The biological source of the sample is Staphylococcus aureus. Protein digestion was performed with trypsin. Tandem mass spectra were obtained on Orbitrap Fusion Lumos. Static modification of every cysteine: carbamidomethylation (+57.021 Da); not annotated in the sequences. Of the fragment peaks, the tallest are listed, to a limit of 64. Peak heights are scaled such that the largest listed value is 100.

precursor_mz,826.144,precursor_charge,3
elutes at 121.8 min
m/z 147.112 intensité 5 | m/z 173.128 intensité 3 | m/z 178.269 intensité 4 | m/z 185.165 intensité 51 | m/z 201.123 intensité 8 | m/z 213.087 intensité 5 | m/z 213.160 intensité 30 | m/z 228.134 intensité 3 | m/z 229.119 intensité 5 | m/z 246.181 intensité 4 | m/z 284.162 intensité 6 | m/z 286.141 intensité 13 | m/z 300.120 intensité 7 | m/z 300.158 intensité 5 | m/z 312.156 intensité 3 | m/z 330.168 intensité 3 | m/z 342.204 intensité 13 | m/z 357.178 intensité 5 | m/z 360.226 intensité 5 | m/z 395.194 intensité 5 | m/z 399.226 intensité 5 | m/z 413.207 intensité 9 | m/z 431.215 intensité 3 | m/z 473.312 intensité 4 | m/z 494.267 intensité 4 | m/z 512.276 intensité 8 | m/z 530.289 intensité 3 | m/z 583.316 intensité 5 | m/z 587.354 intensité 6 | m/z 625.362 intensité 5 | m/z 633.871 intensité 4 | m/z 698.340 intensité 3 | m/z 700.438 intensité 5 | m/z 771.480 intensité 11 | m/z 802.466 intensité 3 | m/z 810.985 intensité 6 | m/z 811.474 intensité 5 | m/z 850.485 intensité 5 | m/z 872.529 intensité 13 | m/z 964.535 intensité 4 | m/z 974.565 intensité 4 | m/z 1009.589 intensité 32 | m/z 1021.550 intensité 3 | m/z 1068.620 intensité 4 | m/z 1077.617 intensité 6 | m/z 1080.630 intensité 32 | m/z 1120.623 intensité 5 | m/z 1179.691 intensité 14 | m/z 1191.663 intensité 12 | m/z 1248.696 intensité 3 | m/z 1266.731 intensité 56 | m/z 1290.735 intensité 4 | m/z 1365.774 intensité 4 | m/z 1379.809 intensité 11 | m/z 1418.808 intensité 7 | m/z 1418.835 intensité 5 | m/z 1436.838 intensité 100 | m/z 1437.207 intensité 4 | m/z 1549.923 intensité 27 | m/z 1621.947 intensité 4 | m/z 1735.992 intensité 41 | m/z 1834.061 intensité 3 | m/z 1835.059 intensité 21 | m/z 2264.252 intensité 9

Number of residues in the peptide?
Residue count: 24.

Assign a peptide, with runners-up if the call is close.
- LVETSLVNAIGISVAHTALNLNVK: 0.99

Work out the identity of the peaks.
y14 1436.838
y12 1266.731
a2 185.165
y10 1080.630
y9 1009.589
b2 213.160
y15 1549.923
y11 1179.691
b3 342.204
y8 872.529
y7 771.480
y13 1379.809
y22 2264.252
SL internal 201.123
b5-H2O 512.276
y14-H2O 1418.808
y16 2+ 810.985
y5 587.354
y3 360.226
y1 147.112
VE internal 229.119
y6 700.438
b6-H2O 625.362
y12 2+ 633.871
y2 246.181
y4 473.312
y18 1834.061
y12-H2O 1248.696
SL-CO internal 173.128
VET-H2O internal 312.156
b5 530.289
ETSL internal 431.215
VET internal 330.168
LN internal 228.134
y16-NH3 2+ 802.466

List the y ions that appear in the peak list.
y1, y2, y3, y4, y5, y6, y7, y8, y9, y10, y11, y12, y13, y14, y15, y16, y18 and y22.

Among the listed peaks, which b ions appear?
b2, b3 and b5.